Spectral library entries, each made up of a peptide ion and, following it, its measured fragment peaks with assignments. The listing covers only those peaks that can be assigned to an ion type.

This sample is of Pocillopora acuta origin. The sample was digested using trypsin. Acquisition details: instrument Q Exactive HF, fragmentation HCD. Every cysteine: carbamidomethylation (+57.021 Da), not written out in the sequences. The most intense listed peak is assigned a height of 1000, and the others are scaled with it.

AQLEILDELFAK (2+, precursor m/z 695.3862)
120.081 = 1000 "imm. F", 200.103 = 722 "b2", 129.102 = 714 "y1-H2O", 147.113 = 294 "y1",
201.123 = 291 "y2-NH3", 183.077 = 287 "b2-NH3", 835.454 = 254 "y7", 1190.665 = 246 "y10",
948.544 = 210 "y8", 102.055 = 205 "imm. E", 1077.579 = 189 "y9", 215.139 = 185 "int. LE-CO",
243.133 = 184 "int. LE", 130.086 = 183 "y1-NH3", 722.370 = 179 "y6", 229.117 = 166 "int. LD",
101.071 = 147 "imm. Q", 365.220 = 115 "y3", 607.352 = 107 "y5"
P(correct): 99%